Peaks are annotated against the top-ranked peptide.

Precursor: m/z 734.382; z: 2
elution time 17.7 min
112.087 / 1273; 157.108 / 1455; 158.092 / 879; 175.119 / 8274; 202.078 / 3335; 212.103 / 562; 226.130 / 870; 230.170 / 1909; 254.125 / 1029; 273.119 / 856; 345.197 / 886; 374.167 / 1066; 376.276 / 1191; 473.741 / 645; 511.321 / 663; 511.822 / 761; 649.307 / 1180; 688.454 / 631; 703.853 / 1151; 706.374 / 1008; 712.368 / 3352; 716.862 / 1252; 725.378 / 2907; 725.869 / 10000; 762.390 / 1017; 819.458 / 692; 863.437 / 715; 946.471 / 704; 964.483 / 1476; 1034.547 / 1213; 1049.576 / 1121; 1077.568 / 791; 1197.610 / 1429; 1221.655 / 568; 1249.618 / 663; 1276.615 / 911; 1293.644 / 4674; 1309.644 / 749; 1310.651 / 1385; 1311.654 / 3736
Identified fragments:
- 175.12: y1 +R
- 706.37: y6
- 819.46: y7 +I
- 1034.55: y9 +SQ
- 1197.61: y10 +Y
- 1311.65: y11 +N
- 649.31: b5
- 762.39: b6 +I
- 863.44: b7 +T
- 964.48: b8 +T
- 1077.57: b9 +L
- 1293.64: b11 +TD
- 157.11: y1-H2O
- 158.09: y1-NH3
- 273.12: y2-NH3
- 374.17: y3-NH3
- 254.13: b2-NH3
- 946.47: b8-H2O
- 473.74: b8-H2O^2
- 1276.62: b11-NH3
- 1049.58: a9
- 725.38: p-H2O^2
- 725.87: p-NH3^2
- 112.09: imm(R-NH3)
What it could be:
  RNYSQITTLTDR [99%]
Mods: none; Chemical formula: C61H102N20O22; Explained intensity: 71%; Backbone bonds with an ion: 9 of 11; Neutral mass: 1466.749 Da

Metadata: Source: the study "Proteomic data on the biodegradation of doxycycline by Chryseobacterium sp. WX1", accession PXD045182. The sample is from Chryseobacterium sp. P567. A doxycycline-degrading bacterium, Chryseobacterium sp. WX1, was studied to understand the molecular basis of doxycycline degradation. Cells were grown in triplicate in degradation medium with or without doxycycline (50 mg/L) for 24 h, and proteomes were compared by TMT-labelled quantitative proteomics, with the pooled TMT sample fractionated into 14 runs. Recorded for this sample: strain: WX1; material: cells; time: 24 h; medium: doxycycline degradation medium. The protein sample was treated with trypsin for digestion. Measured on Orbitrap Exploris 480 (HCD).